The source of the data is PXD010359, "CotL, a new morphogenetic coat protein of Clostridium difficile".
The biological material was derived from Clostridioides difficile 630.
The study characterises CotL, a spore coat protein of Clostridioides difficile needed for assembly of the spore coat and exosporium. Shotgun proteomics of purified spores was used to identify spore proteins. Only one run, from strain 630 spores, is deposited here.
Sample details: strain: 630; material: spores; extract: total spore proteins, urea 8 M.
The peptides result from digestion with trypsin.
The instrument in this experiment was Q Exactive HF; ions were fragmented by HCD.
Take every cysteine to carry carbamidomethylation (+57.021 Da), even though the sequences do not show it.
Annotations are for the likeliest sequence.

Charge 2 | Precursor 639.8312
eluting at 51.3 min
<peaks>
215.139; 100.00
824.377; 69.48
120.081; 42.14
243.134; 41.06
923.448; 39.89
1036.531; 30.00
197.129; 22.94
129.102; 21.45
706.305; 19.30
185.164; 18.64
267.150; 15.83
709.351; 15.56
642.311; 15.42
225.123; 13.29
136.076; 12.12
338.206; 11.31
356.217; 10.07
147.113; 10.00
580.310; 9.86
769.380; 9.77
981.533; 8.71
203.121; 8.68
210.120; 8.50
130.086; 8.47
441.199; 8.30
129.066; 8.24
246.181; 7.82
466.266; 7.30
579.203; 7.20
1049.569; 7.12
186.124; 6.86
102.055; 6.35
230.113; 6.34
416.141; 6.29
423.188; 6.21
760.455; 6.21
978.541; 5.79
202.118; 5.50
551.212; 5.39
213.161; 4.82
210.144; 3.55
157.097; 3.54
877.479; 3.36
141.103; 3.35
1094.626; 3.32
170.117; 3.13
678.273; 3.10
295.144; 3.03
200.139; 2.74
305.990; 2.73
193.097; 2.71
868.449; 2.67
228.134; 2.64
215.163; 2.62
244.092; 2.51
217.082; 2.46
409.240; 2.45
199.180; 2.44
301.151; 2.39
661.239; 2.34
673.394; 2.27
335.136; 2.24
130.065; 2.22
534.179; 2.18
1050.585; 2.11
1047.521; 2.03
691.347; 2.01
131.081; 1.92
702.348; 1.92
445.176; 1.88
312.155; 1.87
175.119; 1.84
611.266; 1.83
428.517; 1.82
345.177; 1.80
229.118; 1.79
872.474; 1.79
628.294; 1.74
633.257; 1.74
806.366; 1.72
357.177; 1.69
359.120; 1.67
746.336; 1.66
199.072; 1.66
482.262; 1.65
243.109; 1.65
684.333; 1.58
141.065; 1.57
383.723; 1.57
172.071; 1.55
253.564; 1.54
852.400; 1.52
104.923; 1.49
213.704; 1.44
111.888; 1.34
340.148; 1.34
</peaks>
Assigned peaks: y1 (147.113), y2 (246.181), y3 (409.240), y4 (466.266), y5 (580.310), y6 (709.351), y7 (824.377), y8 (923.448), y9 (1036.531), b2 (243.134), b3 (356.217), y1-H2O (129.102), y1-NH3 (130.086), y6-H2O (691.347), y7-H2O (806.366), b2-H2O (225.123), b3-H2O (338.206), a1 (102.055), a2 (215.139), internal NG (172.071), internal LV-CO (185.164), internal LV (213.161), internal EN (244.092), internal NGY (335.136), internal DEN (359.120), internal DENG (416.141), immonium Y (136.076)
Ranked matches:
* EILVDENGYVK: 0.99
Chemical formula: C57H91N13O20
Calculated monoisotopic mass: 1277.6503 Da
Precursor mass error: -1.9 ppm
Cleavages seen: 9 of 10
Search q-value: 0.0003
Protein's organism: Clostridioides difficile
Neutral mass: 1277.648 Da
Order not fixed by the main ion series: E1-I2